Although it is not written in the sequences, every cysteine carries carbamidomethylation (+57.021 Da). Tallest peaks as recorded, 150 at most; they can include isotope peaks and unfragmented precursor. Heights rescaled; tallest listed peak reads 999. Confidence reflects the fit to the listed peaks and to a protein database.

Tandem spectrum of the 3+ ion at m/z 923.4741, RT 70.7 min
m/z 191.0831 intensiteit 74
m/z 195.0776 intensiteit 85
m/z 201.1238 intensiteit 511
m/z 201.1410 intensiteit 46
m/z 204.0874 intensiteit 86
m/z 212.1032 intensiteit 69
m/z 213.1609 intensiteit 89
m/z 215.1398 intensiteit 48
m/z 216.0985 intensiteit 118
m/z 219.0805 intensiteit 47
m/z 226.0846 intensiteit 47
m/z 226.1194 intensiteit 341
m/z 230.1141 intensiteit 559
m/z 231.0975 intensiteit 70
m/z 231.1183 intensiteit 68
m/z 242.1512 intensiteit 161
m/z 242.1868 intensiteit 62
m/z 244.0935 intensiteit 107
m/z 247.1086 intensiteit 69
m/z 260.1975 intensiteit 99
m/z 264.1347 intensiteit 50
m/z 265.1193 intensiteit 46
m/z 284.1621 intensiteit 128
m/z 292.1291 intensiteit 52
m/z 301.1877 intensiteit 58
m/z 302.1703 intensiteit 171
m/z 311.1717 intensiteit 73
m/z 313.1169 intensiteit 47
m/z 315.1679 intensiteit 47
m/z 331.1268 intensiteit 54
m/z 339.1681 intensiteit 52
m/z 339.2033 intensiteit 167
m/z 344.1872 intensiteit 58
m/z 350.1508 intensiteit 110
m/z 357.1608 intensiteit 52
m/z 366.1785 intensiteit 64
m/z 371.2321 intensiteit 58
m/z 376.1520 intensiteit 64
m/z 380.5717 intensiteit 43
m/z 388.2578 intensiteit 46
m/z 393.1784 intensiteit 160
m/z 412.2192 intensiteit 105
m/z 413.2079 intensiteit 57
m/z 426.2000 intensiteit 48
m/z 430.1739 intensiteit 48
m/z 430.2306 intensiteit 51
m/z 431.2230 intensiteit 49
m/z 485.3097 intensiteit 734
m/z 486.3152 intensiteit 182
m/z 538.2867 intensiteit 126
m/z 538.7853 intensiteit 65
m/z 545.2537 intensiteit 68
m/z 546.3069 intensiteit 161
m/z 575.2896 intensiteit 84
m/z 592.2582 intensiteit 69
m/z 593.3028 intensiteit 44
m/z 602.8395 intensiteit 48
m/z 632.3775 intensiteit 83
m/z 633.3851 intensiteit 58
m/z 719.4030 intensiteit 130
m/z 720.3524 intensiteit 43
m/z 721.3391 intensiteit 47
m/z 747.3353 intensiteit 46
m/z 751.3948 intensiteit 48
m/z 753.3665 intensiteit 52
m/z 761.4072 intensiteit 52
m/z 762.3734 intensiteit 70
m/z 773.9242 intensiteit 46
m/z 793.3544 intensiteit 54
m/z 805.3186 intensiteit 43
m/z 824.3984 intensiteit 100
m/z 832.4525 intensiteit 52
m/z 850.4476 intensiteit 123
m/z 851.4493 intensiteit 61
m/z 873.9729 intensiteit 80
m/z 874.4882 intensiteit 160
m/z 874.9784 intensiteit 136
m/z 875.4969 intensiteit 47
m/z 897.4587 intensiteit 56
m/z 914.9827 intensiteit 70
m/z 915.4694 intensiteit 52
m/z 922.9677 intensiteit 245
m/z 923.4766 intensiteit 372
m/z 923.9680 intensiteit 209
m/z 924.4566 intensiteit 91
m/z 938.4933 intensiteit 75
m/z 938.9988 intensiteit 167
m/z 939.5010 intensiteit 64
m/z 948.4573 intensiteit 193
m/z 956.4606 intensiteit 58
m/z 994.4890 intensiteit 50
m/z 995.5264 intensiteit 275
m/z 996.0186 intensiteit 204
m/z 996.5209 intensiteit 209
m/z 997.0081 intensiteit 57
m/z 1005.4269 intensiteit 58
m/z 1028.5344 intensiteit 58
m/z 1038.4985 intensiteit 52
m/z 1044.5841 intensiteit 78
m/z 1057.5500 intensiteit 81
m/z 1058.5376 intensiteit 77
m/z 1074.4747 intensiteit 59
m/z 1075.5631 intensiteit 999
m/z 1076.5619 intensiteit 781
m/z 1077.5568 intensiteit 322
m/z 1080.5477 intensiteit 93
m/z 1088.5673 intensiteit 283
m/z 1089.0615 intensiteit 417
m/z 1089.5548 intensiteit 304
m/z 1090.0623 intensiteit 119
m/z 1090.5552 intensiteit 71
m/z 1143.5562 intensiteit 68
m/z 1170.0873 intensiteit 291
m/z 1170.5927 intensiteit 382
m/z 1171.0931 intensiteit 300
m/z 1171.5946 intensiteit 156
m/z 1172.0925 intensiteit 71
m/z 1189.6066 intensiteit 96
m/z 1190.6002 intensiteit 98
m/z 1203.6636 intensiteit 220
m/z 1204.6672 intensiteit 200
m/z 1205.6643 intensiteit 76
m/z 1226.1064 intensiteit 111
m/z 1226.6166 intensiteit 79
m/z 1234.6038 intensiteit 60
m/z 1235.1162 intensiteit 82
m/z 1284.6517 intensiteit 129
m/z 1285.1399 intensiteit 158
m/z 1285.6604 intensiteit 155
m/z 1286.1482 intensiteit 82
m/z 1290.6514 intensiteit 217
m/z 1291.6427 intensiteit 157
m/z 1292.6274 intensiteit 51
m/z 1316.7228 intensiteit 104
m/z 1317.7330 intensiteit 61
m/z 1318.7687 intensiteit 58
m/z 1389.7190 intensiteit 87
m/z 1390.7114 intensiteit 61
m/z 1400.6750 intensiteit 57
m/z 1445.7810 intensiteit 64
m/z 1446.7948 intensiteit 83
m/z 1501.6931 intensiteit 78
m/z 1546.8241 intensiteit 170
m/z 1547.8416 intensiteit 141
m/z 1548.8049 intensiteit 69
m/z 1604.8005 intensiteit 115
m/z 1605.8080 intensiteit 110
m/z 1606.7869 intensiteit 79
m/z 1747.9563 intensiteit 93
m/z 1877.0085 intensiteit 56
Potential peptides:
1. TVTQYWNESLTELKPQMSFPQLK, almost certain
Modifications: none
Molecular formula: C126H194N30O38S
Theoretical neutral mass: 2767.3891 Da
Matched intensity: 65%
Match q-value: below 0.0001
Order not shown by the fragments: T1-V2, S9-L10, P15-Q16, L22-K23
Ions assigned:
* 260.1975 = y2
* 388.2578 = y3
* 485.3097 = y4
* 632.3775 = y5
* 719.4030 = y6
* 850.4476 = y7
* 1075.5631 = y9
* 538.2867 = y9++
* 1203.6636 = y10
* 1316.7228 = y11
* 1445.7810 = y12
* 1546.8241 = y13
* 773.9242 = y13++
* 873.9729 = y15++
* 938.4933 = y16++
* 995.5264 = y17++
* 1088.5673 = y18++
* 1170.0873 = y19++
* 1284.6517 = y21++
* 201.1238 = b2
* 302.1703 = b3
* 430.2306 = b4
* 593.3028 = b5
* 242.1868 = y2-H2O
* 371.2321 = y3-NH3
* 832.4525 = y7-H2O
* 1057.5500 = y9-H2O
* 1058.5376 = y9-NH3
* 284.1621 = b3-H2O
* 412.2192 = b4-H2O
* 413.2079 = b4-NH3
* 575.2896 = b5-H2O
* 1005.4269 = b8-NH3
* 923.4766 = precursor+++
* 191.0831 = internal MS-CO
* 212.1032 = internal TQ-H2O
* 215.1398 = internal LT
* 216.0985 = internal NE-CO
* 219.0805 = internal MS
* 226.0846 = internal NE-H2O
* 226.1194 = internal PQ
* 230.1141 = internal TQ
* 231.0975 = internal TE
* 242.1512 = internal QL
* 244.0935 = internal NE
* 264.1347 = internal QY-CO
* 292.1291 = internal QY
* 313.1169 = internal NES-H2O
* 331.1268 = internal NES
* 339.2033 = internal PQL
* 350.1508 = internal YW
* 357.1608 = internal PQM
* 393.1784 = internal TQY
* 430.1739 = internal WNE
* 231.1183 = internal TQ isotope
* 486.3152 = y4 isotope
* 538.7853 = y9++ isotope
* 633.3851 = y5 isotope
* 851.4493 = y7 isotope
* 938.9988 = y16++ isotope
* 939.5010 = y16++ 2nd isotope
* 1076.5619 = y9 isotope
* 1077.5568 = y9 2nd isotope
* 1089.0615 = y18++ isotope
* 1089.5548 = y18++ 2nd isotope
* 1090.0623 = y18++ 3rd isotope
* 1170.5927 = y19++ isotope
* 1171.0931 = y19++ 2nd isotope
* 1171.5946 = y19++ 3rd isotope
* 1204.6672 = y10 isotope
* 1205.6643 = y10 2nd isotope
* 1317.7330 = y11 isotope
* 1446.7948 = y12 isotope

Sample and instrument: Proteins were cut into peptides with trypsin. MS2 fragmentation method: HCD.